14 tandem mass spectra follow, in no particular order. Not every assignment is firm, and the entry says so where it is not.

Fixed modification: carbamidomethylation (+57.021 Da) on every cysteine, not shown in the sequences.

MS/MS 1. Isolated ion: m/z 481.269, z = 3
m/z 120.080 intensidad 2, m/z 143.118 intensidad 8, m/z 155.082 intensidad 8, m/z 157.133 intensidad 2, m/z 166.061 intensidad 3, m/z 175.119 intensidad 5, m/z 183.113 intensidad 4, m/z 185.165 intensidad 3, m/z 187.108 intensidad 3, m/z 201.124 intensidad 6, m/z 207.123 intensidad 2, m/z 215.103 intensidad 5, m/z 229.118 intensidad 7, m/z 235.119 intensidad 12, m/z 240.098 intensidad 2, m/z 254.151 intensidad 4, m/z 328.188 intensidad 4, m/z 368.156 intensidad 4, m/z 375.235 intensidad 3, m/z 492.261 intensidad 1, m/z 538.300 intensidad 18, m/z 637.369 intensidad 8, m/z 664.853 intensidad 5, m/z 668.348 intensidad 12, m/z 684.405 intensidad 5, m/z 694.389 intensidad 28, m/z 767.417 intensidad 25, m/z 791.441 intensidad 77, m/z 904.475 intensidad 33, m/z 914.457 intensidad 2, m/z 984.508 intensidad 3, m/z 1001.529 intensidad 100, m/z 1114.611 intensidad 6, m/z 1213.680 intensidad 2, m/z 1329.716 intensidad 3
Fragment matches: 175.119 y1+, 668.348 y5+, 767.417 y6+, 904.475 y7+, 1001.529 y8+, 1114.611 y9+, 1213.680 y10+, 664.853 y11++, 229.118 b2+, 328.188 b3+, 984.508 y8-NH3+, 492.261 y8-H2O++, 201.124 a2+, 187.108 int DV-CO, 207.123 int PH-CO, 215.103 int DV, 235.119 int PH
Leading candidate: LDVIPHVENIHR, very high
Elemental formula: C64H104N20O18
Explained intensity: 56%

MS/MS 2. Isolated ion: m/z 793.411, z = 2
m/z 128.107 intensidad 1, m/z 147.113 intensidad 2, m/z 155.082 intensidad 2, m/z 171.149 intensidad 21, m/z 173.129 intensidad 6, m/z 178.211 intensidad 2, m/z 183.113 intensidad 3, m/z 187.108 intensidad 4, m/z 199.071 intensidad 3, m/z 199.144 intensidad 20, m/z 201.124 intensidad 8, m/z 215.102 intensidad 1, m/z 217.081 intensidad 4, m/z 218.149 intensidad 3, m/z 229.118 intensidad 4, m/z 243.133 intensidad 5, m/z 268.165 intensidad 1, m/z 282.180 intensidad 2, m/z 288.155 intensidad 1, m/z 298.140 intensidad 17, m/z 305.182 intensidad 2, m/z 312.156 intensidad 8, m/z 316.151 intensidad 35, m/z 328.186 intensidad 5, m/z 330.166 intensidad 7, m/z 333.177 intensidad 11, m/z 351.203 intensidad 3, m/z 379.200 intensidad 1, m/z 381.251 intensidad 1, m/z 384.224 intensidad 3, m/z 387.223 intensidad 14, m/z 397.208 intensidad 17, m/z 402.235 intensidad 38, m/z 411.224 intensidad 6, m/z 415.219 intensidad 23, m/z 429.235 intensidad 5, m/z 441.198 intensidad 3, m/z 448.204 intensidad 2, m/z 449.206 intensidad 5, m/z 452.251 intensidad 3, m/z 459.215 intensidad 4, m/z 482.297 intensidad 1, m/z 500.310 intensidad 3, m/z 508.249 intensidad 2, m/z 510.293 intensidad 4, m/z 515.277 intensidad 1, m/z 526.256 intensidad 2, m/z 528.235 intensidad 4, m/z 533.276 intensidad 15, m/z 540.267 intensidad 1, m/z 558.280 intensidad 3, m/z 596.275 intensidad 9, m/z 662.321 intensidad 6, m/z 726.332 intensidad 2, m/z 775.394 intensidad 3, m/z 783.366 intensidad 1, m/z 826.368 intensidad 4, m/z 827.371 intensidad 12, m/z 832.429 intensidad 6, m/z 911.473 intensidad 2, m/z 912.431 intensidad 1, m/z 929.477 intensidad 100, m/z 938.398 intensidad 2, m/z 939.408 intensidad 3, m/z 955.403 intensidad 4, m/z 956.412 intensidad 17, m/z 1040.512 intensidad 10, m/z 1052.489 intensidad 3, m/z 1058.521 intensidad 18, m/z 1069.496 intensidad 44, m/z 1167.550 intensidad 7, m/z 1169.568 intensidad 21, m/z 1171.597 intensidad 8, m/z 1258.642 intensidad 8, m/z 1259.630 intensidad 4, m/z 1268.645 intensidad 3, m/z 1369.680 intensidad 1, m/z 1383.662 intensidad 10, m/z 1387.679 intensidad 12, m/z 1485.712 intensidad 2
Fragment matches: 147.113 y1+, 218.149 y2+, 305.182 y3+, 402.235 y4+, 533.276 y5+, 662.321 y6+, 775.394 y7+, 832.429 y8+, 929.477 y9+, 1058.521 y10+, 1171.597 y11+, 1258.642 y12+, 1387.679 y13+, 199.144 b2+, 328.186 b3+, 415.219 b4+, 201.124 y2-NH3+, 288.155 y3-NH3+, 384.224 y4-H2O+, 379.200 y7-H2O++, 911.473 y9-H2O+, 1040.512 y10-H2O+, 1369.680 y13-H2O+, 397.208 b4-H2O+, 510.293 b5-H2O+, 171.149 a2+, 387.223 a4+, 155.082 int PG, 199.071 int ES-H2O, 217.081 int ES, 229.118 int VE, 243.133 int LE, 268.165 int PGL, 298.140 int VES-H2O, 312.156 int ESL-H2O, 316.151 int VES, 330.166 int ESL, 429.235 int VESL
Leading candidate: VVESLEPGLEMPSAK, very high
Elemental formula: C69H116N16O24S
Explained intensity: 66%

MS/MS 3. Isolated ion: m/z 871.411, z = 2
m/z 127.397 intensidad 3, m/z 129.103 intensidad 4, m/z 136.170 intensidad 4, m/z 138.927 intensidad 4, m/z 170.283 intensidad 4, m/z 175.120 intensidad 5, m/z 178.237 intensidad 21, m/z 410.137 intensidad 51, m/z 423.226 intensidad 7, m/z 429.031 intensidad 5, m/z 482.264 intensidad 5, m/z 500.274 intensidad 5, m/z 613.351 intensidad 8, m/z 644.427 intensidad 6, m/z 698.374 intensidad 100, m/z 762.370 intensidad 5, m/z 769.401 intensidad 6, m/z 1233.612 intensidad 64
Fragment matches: 698.374 y6+, 769.401 y7+, 1233.612 y11+, 410.137 b3+, 129.103 y1-H2O+, 423.226 int PPEV
Leading candidate: DFM[Oxidation]VPGYFAPPEVEK, high
Elemental formula: C82H116N16O24S
Explained intensity: 75%

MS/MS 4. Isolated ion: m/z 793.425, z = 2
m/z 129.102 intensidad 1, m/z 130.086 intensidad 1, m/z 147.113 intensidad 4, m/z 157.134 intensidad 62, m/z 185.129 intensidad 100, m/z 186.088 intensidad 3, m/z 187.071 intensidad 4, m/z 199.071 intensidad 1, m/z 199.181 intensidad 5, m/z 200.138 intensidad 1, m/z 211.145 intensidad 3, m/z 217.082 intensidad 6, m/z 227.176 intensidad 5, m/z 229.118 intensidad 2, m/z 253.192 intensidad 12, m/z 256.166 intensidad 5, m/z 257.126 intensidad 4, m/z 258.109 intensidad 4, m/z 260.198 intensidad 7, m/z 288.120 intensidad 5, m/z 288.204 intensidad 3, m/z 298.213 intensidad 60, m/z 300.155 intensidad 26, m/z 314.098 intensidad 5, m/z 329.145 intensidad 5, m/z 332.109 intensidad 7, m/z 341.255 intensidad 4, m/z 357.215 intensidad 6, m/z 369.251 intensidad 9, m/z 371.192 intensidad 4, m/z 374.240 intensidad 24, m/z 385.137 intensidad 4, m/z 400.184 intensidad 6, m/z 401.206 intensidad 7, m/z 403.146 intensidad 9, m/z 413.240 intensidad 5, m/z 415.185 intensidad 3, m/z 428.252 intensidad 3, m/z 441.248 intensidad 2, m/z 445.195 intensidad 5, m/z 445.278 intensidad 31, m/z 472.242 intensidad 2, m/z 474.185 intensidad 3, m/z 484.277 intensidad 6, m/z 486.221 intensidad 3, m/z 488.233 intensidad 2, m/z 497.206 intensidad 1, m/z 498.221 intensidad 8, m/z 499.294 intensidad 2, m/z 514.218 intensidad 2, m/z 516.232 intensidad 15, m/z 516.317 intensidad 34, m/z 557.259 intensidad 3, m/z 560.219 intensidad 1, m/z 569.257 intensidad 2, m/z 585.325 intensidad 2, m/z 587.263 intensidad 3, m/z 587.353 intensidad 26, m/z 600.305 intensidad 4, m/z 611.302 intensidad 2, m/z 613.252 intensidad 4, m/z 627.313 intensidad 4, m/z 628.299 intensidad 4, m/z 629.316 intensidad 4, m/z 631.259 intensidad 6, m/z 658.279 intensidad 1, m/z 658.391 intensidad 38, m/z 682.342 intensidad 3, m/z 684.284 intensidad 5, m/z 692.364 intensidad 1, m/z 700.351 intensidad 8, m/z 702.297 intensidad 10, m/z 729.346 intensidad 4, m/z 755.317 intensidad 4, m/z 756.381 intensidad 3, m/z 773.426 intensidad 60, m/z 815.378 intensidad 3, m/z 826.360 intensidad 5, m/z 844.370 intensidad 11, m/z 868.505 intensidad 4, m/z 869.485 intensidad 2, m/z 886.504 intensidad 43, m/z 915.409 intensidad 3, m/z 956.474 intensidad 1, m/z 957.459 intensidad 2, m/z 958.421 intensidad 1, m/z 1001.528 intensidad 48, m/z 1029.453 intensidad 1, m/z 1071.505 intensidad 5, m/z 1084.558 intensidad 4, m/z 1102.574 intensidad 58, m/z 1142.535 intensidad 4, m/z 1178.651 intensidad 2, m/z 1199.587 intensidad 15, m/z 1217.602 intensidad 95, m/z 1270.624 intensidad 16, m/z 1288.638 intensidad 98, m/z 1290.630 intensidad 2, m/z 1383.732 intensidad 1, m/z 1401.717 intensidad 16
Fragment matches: 147.113 y1+, 260.198 y2+, 374.240 y3+, 445.278 y4+, 516.317 y5+, 587.353 y6+, 658.391 y7+, 886.504 y9+, 1001.528 y10+, 1102.574 y11+, 1217.602 y12+, 1288.638 y13+, 1401.717 y14+, 185.129 b2+, 298.213 b3+, 369.251 b4+, 484.277 b5+, 585.325 b6+, 700.351 b7+, 129.102 y1-H2O+, 130.086 y1-NH3+, 357.215 y3-NH3+, 428.252 y4-NH3+, 499.294 y5-NH3+, 1084.558 y11-H2O+, 1199.587 y12-H2O+, 600.305 y12-H2O++, 1270.624 y13-H2O+, 692.364 y14-H2O++, 682.342 b7-H2O+, 157.134 a2+, 341.255 a4+, 186.088 int AN, 187.071 int AD, 199.071 int DT-H2O, 199.181 int LL-CO, 217.082 int DT, 227.176 int LL, 229.118 int DI, 257.126 int AAN, 258.109 int DAA, 288.120 int ADT, 300.155 int LAD, 314.098 int DTD-H2O, 329.145 int DAAA, 332.109 int DTD, 371.192 int IDAA, 401.206 int LADT, 403.146 int ADTD, 413.240 int LLAD, 415.185 int DIDA, 445.195 int DTDI
Leading candidate: ALLADTDIDAAAANLK, very high
Elemental formula: C68H116N18O25
Explained intensity: 80%

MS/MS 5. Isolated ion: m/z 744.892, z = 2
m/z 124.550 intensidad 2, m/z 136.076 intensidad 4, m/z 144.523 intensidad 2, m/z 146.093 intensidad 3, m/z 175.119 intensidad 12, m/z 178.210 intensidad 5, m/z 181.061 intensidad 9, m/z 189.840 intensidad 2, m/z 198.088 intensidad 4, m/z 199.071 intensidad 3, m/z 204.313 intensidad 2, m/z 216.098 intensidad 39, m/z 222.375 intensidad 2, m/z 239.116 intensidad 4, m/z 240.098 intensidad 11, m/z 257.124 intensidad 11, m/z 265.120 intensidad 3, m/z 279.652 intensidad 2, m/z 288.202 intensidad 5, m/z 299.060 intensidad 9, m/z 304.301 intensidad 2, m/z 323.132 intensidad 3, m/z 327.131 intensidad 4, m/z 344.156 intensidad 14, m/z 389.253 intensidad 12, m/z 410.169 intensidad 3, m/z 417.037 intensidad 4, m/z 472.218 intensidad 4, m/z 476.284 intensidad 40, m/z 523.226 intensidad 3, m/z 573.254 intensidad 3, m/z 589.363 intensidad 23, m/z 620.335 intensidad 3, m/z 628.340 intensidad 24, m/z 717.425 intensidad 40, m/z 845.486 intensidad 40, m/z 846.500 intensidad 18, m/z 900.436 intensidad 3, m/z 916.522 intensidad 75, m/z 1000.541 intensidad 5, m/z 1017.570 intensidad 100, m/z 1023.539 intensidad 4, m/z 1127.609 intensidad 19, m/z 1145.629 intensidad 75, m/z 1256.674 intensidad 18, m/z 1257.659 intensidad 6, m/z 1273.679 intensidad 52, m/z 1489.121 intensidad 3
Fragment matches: 175.119 y1+, 288.202 y2+, 389.253 y3+, 476.284 y4+, 589.363 y5+, 717.425 y6+, 845.486 y7+, 916.522 y8+, 1017.570 y9+, 1145.629 y10+, 1273.679 y11+, 216.098 b2+, 344.156 b3+, 472.218 b4+, 1000.541 y9-NH3+, 1127.609 y10-H2O+, 1256.674 y11-NH3+, 628.340 y11-H2O++, 198.088 b2-H2O+, 199.071 b2-NH3+, 327.131 b3-NH3+, 257.124 int QQ
Leading candidate: SQQQTAQQISTLR, very high
Elemental formula: C60H105N21O23
Explained intensity: 84%

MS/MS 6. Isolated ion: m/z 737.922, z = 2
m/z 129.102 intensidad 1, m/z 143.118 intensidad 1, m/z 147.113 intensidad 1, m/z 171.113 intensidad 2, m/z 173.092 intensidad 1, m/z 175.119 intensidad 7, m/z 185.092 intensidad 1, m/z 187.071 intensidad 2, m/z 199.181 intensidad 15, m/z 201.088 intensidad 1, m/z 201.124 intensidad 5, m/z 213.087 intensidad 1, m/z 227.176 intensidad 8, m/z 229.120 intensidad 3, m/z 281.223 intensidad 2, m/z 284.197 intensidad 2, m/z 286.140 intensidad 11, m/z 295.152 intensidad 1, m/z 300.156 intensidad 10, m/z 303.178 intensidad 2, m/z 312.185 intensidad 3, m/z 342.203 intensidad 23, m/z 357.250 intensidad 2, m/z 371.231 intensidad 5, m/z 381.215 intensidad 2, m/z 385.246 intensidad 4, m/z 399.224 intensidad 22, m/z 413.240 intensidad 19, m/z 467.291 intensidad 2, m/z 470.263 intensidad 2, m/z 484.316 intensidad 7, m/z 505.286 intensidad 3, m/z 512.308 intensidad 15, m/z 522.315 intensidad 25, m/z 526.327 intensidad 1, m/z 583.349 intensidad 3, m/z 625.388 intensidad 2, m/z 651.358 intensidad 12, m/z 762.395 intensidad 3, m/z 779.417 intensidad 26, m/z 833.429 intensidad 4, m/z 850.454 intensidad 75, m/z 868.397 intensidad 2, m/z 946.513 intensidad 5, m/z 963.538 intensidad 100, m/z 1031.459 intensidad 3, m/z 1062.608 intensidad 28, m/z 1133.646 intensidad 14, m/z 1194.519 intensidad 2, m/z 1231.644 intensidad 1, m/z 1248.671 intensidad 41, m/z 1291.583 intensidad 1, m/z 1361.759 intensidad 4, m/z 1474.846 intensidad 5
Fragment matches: 175.119 y1+, 522.315 y4+, 651.358 y5+, 779.417 y6+, 850.454 y7+, 963.538 y8+, 1062.608 y9+, 1133.646 y10+, 1248.671 y11+, 1361.759 y12+, 227.176 b2+, 342.203 b3+, 413.240 b4+, 512.308 b5+, 625.388 b6+, 295.152 y2-NH3+, 505.286 y4-NH3+, 762.395 y6-NH3+, 833.429 y7-NH3+, 946.513 y8-NH3+, 1231.644 y11-NH3+, 199.181 a2+, 385.246 a4+, 484.316 a5+, 1474.846 p+, 143.118 int AV-CO, 171.113 int AV, 187.071 int DA, 201.124 int LD-CO, 229.120 int LD, 284.197 int AVI, 286.140 int DAV, 300.156 int LDA, 399.224 int LDAV
Leading candidate: ILDAVIAQEPLHR, very high
Elemental formula: C66H111N19O19
Explained intensity: 93%

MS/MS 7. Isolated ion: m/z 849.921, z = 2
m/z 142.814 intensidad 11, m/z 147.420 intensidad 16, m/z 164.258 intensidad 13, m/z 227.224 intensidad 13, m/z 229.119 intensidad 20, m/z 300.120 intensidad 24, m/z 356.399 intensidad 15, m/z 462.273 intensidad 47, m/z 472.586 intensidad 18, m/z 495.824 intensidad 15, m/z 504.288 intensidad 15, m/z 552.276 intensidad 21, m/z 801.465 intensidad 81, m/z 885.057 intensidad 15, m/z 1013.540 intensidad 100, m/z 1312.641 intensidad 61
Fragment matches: 462.273 y4+, 801.465 y7+, 1013.540 y9+, 1312.641 y12+, 229.119 b2+, 300.120 int PSD, 552.276 int PDPNK
Leading candidate: VEGTPSDPDPNKPFAK, high
Elemental formula: C75H115N19O26
Explained intensity: 73%

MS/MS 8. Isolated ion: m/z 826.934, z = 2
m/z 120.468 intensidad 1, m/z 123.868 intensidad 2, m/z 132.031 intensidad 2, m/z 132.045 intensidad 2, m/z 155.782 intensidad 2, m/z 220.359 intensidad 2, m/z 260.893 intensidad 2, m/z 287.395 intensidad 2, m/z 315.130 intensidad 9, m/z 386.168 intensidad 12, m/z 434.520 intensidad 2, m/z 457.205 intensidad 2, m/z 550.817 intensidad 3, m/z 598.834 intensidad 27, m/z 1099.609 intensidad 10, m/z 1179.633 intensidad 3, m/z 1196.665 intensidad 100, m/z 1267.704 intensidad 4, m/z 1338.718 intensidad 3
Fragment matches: 1099.609 y10+, 1196.665 y11+, 598.834 y11++, 1267.704 y12+, 315.130 b3+, 386.168 b4+, 457.205 b5+, 1179.633 y11-NH3+
Leading candidate: ADQAAPPTETRPTVAK, high
Elemental formula: C70H117N21O25
Explained intensity: 88%

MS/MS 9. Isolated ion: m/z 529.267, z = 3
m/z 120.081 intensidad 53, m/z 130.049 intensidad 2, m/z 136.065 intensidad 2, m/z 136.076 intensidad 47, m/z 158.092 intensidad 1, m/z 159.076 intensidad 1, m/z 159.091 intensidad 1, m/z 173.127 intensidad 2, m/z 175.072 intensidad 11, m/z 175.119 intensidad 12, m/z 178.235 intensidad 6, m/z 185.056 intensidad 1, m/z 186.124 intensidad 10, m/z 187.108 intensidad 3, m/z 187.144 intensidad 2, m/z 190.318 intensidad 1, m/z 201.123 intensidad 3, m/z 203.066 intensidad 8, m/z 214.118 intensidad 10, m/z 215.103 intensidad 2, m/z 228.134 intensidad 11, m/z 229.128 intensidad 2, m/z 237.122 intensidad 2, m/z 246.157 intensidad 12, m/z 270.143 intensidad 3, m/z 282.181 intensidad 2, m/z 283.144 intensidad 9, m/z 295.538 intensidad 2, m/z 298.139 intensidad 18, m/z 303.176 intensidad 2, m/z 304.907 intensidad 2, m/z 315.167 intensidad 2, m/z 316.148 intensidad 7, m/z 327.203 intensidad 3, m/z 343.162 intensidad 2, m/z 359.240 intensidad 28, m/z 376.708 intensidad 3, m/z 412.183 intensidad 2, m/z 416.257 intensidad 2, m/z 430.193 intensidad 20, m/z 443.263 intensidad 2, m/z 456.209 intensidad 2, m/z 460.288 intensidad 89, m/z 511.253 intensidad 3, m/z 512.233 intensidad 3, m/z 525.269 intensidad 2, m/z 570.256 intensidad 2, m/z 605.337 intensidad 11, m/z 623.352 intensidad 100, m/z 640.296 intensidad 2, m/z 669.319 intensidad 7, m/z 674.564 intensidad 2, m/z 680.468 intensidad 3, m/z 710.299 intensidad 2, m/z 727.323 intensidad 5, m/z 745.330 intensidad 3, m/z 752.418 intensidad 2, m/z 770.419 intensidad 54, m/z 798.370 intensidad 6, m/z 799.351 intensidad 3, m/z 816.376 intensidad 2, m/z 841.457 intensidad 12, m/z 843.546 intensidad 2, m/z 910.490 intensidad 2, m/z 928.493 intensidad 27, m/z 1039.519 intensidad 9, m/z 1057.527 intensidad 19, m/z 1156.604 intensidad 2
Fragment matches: 175.119 y1+, 246.157 y2+, 359.240 y3+, 460.288 y4+, 623.352 y5+, 770.419 y6+, 841.457 y7+, 928.493 y8+, 1057.527 y9+, 1156.604 y10+, 203.066 b2+, 316.148 b3+, 430.193 b4+, 745.330 b7+, 816.376 b8+, 158.092 y1-NH3+, 229.128 y2-NH3+, 443.263 y4-NH3+, 605.337 y5-H2O+, 303.176 y5-H2O++, 752.418 y6-H2O+, 376.708 y6-H2O++, 910.490 y8-H2O+, 1039.519 y9-H2O+, 185.056 b2-H2O+, 298.139 b3-H2O+, 412.183 b4-H2O+, 511.253 b5-H2O+, 512.233 b5-NH3+, 640.296 b6-H2O+, 727.323 b7-H2O+, 798.370 b8-H2O+, 799.351 b8-NH3+, 175.072 a2+, 159.076 int SA, 173.127 int SL-CO, 186.124 int NV-CO, 201.123 int SL, 214.118 int NV, 228.134 int LN, 315.167 int SLN, 327.203 int LNV, 343.162 int NVE, 525.269 int FYTL, 120.081 immonium F, 136.076 immonium Y
Leading candidate: DSLNVESAFYTLAR, very high
Elemental formula: C70H108N18O24
Explained intensity: 91%

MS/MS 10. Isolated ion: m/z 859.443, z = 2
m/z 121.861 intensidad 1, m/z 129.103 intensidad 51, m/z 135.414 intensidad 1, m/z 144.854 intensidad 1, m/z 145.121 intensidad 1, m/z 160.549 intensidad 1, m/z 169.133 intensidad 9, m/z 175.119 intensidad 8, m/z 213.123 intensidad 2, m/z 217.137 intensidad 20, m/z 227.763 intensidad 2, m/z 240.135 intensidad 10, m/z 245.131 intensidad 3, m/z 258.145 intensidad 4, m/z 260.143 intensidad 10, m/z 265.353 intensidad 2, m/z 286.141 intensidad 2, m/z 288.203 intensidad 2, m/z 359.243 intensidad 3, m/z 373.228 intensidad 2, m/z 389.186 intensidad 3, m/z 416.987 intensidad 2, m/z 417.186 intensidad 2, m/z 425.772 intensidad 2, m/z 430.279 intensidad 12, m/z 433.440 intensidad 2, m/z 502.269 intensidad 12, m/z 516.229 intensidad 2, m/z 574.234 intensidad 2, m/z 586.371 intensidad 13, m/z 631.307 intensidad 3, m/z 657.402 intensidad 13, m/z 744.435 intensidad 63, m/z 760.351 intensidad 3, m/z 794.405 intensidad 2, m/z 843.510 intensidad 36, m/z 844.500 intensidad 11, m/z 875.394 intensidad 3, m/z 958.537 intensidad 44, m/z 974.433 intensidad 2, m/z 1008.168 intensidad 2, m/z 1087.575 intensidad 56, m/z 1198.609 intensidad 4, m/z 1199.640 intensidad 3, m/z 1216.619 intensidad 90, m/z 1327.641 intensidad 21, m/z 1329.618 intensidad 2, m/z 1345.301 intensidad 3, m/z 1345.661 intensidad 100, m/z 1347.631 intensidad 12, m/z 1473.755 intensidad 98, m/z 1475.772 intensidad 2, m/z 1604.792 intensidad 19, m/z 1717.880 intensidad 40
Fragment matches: 175.119 y1+, 288.203 y2+, 359.243 y3+, 430.279 y4+, 586.371 y6+, 657.402 y7+, 744.435 y8+, 843.510 y9+, 958.537 y10+, 1087.575 y11+, 1216.619 y12+, 1345.661 y13+, 1473.755 y14+, 1604.792 y15+, 245.131 b2+, 373.228 b3+, 502.269 b4+, 631.307 b5+, 760.351 b6+, 875.394 b7+, 974.433 b8+, 1198.609 y12-H2O+, 1327.641 y13-H2O+, 217.137 a2+, 1717.880 p+, 240.135 int KE-H2O, 258.145 int KE, 260.143 int MK, 389.186 int MKE, 516.229 int KEEE
Leading candidate: IMKEEEDVSAGVAAIR, very high
Elemental formula: C72H124N20O26S
Explained intensity: 85%

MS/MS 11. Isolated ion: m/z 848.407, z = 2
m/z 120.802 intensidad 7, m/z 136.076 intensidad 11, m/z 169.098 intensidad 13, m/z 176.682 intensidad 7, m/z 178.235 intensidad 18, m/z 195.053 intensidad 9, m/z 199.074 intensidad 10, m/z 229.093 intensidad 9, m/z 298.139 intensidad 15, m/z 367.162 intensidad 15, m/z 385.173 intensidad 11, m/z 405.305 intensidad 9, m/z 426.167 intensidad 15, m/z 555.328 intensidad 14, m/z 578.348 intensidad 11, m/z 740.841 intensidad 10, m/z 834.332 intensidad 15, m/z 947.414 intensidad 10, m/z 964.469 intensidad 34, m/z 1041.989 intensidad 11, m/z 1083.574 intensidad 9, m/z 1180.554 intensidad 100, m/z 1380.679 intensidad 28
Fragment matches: 555.328 y5+, 964.469 y8+, 1180.554 y10+, 1380.679 y12+, 199.074 b2-H2O+, 298.139 b3-H2O+, 385.173 b4-H2O+
Leading candidate: ESVSLSEFMMHAVTK, high
Elemental formula: C73H118N18O24S2
Explained intensity: 54%

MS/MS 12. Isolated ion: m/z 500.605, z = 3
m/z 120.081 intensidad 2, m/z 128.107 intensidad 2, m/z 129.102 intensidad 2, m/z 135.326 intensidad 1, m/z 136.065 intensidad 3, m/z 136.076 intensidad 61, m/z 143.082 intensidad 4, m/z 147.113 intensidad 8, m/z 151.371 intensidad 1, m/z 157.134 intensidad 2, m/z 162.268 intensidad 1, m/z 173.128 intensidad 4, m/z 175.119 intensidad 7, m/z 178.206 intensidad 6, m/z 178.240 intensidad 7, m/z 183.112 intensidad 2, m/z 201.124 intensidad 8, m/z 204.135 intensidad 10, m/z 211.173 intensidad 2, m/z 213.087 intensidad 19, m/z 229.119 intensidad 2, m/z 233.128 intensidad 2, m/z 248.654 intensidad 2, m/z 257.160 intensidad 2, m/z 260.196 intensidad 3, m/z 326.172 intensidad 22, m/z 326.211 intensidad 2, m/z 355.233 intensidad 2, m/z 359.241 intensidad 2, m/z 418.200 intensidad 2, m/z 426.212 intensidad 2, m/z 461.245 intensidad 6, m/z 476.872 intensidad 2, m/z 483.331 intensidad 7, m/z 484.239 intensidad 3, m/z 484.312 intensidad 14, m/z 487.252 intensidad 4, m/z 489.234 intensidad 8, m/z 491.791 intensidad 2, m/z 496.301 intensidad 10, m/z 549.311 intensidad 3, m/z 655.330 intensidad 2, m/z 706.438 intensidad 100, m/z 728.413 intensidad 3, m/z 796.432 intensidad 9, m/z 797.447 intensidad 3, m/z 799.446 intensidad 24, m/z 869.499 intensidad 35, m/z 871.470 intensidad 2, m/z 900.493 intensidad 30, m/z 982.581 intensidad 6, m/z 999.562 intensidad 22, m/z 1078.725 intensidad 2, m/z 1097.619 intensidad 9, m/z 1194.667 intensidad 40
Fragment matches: 175.119 y1+, 359.241 y3+, 496.301 y4+, 248.654 y4++, 706.438 y6+, 869.499 y7+, 982.581 y8+, 491.791 y8++, 1097.619 y9+, 549.311 y9++, 1194.667 y10+, 143.082 b2+, 201.124 int DL-CO, 213.087 int PD, 229.119 int DL, 326.172 int PDL, 489.234 int YPDL, 136.076 immonium Y
Leading candidate: AAYPDLYPLHALR, very high
Elemental formula: C71H106N18O18
Explained intensity: 63%

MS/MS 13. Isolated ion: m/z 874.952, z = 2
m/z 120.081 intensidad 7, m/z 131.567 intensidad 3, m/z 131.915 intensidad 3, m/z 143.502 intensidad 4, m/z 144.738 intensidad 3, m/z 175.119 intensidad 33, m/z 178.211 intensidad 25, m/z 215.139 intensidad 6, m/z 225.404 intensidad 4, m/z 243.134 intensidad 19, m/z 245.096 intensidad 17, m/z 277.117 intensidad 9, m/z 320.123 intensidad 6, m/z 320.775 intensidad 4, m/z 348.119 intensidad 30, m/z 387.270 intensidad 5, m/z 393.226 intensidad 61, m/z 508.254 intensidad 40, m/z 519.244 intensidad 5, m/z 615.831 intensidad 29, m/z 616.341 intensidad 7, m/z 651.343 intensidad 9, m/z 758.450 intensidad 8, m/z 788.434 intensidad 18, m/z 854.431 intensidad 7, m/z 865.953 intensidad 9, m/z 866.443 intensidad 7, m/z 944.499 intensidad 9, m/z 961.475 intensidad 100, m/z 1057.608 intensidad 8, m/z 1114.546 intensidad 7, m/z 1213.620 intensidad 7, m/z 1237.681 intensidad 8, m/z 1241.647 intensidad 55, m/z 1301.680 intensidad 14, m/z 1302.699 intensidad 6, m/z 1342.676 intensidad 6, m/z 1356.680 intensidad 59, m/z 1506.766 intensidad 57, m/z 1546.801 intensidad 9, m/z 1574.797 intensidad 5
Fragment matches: 175.119 y1+, 393.226 y3+, 508.254 y4+, 961.475 y9+, 615.831 y11++, 1506.766 y13+, 243.134 b2+, 519.244 b4+, 788.434 b6+, 1241.647 b11+, 1356.680 b12+, 1574.797 b14+, 1213.620 y11-NH3+, 1342.676 y12-NH3+, 215.139 a2+, 1546.801 a14+, 865.953 p-H2O++, 866.443 p-NH3++, 277.117 int EF, 120.081 immonium F
Leading candidate: LEFELRPGALDDFAR, high
Elemental formula: C79H121N21O24
Explained intensity: 74%

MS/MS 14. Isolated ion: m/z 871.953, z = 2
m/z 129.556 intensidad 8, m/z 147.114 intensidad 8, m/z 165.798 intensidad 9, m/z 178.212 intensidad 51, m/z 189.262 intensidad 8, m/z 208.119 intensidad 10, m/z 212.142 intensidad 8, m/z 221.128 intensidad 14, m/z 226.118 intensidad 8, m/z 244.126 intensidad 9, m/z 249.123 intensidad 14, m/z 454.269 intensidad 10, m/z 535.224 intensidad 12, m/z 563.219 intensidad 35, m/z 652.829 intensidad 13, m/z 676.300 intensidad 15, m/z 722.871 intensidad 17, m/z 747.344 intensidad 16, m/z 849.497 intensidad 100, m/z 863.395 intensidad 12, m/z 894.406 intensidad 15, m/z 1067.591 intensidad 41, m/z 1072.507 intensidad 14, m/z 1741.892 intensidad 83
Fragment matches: 849.497 y9+, 1067.591 y11+, 563.219 b6+, 676.300 b7+, 747.344 b8+, 894.406 b9+, 535.224 a6+
Leading candidate: [Gln->pyro-Glu]-QGGAEHLAFPPVVAGGPR, low

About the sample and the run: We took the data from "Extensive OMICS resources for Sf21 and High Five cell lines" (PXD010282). The study's record names Spodoptera frugiperda and Trichoplusia ni. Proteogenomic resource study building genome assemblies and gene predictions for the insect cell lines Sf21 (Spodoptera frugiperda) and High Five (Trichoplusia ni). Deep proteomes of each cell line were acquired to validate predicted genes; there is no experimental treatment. Digestion: trypsin. Fragment m/z values are singly charged equivalents where a charge could be assigned, and as recorded otherwise.